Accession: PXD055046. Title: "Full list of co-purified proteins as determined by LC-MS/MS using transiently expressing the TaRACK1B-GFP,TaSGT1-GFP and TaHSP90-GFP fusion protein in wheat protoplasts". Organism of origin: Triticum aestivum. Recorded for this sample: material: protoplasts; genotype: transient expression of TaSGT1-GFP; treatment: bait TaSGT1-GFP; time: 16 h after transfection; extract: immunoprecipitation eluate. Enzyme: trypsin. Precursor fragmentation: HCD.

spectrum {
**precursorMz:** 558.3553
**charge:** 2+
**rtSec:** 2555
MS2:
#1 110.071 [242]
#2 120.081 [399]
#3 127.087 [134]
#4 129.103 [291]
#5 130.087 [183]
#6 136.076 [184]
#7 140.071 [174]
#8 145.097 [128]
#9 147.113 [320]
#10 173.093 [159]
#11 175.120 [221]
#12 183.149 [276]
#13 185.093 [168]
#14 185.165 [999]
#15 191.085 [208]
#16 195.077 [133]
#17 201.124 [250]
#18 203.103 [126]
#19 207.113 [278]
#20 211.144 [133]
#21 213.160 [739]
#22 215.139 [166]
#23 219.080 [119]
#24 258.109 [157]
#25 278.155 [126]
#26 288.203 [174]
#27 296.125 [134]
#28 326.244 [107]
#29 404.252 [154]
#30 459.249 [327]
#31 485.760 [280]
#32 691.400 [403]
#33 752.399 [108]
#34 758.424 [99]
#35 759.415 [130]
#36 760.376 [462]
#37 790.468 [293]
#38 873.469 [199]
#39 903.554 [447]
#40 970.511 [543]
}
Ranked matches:
* LVLVSSIGVTK, 70%
* IVLVSSIGVTK, 30%
These differ only by I and L, which have the same mass.
Observed mass: 1114.696 Da
Fragment ions for the first candidate: y1-H2O = 129.103; y1-NH3 = 130.087; y1 = 147.113; a2 = 185.165; b2 = 213.160; b3 = 326.244; y4 = 404.252; y7 = 691.400; y8 = 790.468; y9 = 903.554